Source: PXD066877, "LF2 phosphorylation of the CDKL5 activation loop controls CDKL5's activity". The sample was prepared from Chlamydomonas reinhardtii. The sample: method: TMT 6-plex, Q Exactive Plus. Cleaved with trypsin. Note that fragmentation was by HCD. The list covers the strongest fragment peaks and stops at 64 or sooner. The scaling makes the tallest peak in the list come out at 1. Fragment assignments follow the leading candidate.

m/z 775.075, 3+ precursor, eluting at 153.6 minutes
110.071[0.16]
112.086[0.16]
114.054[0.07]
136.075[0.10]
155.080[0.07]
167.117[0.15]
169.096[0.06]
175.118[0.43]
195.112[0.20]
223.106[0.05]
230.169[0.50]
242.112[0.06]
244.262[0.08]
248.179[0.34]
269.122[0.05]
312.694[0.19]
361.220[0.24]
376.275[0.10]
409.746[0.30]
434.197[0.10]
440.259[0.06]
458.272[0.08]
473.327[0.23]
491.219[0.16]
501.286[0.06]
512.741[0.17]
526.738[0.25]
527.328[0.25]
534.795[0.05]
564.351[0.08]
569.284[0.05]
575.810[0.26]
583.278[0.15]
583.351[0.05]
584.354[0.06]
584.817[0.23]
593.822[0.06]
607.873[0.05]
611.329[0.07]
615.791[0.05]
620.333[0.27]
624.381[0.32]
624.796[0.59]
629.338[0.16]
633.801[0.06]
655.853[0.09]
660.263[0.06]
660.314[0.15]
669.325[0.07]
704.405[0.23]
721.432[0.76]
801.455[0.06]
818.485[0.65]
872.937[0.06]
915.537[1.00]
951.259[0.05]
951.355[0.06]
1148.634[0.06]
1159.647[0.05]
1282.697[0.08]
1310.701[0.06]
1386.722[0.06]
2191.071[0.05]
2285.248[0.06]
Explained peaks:
  915.537 y9
  721.432 y7
  818.485 y8
  624.796 b10-H2O^2
  230.169 whole tag
  175.118 y1
  624.381 y6
  409.746 y8^2
  620.333 b11-H3PO4^2
  527.328 y5
  526.738 b8^2
  361.220 y7^2
  704.405 y7-NH3
  584.817 b10-H3PO4^2
  195.112 PP internal
  312.694 y6^2
  491.219 b7^2
  112.086 imm R-NH3
  167.117 PP-CO internal
  583.278 b9^2
  660.314 b11-H2O^2
  434.197 b5^2
  655.853 b12-H3PO4^2
  458.272 y9^2
  669.325 b11^2
  801.455 y8-NH3
  1310.701 b12-H3PO4
  169.096 AP internal
  633.801 b10^2
  583.351 b3-H3PO4
Best candidate: [TMT6plex]-QRS[Phospho]GEGGALTAAPPPPPLAAR - 99%
Theoretical neutral mass: 2322.2048 Da
Cleavages seen: 12 of 20
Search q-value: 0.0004
Organism: Chlamydomonas reinhardtii